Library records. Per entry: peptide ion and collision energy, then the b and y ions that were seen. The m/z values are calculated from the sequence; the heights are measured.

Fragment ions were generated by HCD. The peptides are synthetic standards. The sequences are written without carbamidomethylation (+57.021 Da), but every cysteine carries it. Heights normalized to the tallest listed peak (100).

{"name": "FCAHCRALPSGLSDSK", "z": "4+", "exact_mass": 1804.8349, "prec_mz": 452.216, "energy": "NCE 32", "peaks": [[147.113, 28, "y(1)"], [218.606, 8, "y(4)++"], [234.145, 81, "y(2)"], [275.148, 2, "y(5)++"], [301.795, 3, "b(7)+++"], [308.106, 13, "b(2)"], [339.490, 10, "b(8)+++"], [349.172, 17, "y(3)"], [379.143, 3, "b(3)"], [395.701, 3, "y(8)++"], [416.671, 14, "b(6)++"], [436.204, 88, "y(4)"], [452.189, 48, "b(7)++"], [508.731, 100, "b(8)++"], [516.202, 4, "b(4)"], [549.288, 11, "y(5)"], [553.596, 2, "y(15)+++"], [557.258, 6, "b(9)++"], [600.774, 11, "b(10)++"], [606.309, 25, "y(6)"], [629.284, 34, "b(11)++"], [685.826, 1, "b(12)++"], [693.341, 13, "y(7)"], [790.394, 5, "y(8)"], [903.371, 5, "b(7)"], [1016.455, 20, "b(8)"]]}

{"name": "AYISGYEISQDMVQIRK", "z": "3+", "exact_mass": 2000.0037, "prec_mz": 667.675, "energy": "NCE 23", "peaks": [[147.113, 1, "y(1)"], [235.108, 33, "b(2)"], [303.214, 1, "y(2)"], [348.192, 8, "b(3)"], [387.736, 1, "y(6)++"], [416.298, 1, "y(3)"], [435.224, 4, "b(4)"], [492.245, 1, "b(5)"], [509.279, 1, "y(8)++"], [544.357, 1, "y(4)"], [552.795, 2, "y(9)++"], [609.337, 3, "y(10)++"], [643.425, 1, "y(5)"], [655.309, 1, "b(6)"], [673.858, 6, "y(11)++"], [755.390, 8, "y(12)++"], [774.465, 1, "y(6)"], [783.901, 28, "y(13)++"], [827.417, 100, "y(14)++"], [883.959, 71, "y(15)++"], [889.492, 1, "y(7)"], [965.491, 2, "y(16)++"], [1017.551, 1, "y(8)"], [1104.583, 2, "y(9)"], [1217.667, 1, "y(10)"]]}

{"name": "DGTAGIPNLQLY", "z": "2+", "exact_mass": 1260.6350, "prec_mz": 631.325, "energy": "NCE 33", "peaks": [[173.056, 2, "b(2)"], [182.081, 100, "y(1)"], [274.103, 16, "b(3)"], [295.165, 40, "y(2)"], [345.140, 7, "b(4)"], [402.162, 40, "b(5)"], [423.224, 4, "y(3)"], [515.246, 19, "b(6)"], [536.308, 4, "y(4)"], [726.342, 8, "b(8)"], [747.404, 38, "y(6)"], [839.426, 6, "b(9)"], [967.484, 24, "b(10)"], [1080.568, 6, "b(11)"]]}